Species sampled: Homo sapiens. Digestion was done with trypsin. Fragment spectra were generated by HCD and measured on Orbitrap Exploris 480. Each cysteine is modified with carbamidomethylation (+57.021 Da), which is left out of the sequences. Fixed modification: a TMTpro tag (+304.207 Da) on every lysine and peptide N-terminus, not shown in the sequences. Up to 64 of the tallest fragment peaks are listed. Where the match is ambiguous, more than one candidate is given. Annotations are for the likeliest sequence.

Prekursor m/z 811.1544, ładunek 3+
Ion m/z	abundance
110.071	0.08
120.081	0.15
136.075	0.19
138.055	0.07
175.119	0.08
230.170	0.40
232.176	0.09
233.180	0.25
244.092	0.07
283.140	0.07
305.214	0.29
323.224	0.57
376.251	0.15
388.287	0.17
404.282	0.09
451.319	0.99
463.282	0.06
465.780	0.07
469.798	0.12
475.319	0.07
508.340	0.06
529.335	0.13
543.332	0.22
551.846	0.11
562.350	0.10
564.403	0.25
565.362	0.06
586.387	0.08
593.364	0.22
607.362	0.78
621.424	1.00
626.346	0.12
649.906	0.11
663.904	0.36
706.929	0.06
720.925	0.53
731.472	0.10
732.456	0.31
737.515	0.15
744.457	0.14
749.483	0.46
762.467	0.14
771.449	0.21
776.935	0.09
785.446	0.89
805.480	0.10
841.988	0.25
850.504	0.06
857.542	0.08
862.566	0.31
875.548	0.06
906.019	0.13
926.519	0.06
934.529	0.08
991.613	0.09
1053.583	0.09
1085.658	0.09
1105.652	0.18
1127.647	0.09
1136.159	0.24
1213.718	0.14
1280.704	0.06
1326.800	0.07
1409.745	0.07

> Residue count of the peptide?
14 residues in total.

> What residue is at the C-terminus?
Lysine [K].

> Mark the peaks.
451.32 [y1], 564.40 [y2], 621.42 [y3], 749.48 [y4], 862.57 [y5], 991.61 [y6], 1105.65 [y7], 737.52 [b1], 469.80 [b4++], 1085.66 [b5], 543.33 [b5++], 1213.72 [b6], 607.36 [b6++], 1326.80 [b7], 663.90 [b7++], 720.93 [b8++], 785.45 [b9++], 841.99 [b10++], 906.02 [b11++], 934.53 [b12++], 731.47 [y4-H2O], 732.46 [y4-NH3], 776.94 [b9-NH3++], 805.48 [prec-NH3+++], 244.09 [internal NE], 120.08 [imm. F], 305.21 [whole tag]

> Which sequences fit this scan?
KGGSFQLNELQGLK (prob. 99%)

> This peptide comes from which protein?
Lactotransferrin (LTF, P02788), residues 119 to 132.

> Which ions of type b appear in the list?
b1, b4, b5, b6, b7, b8, b9, b10, b11 and b12.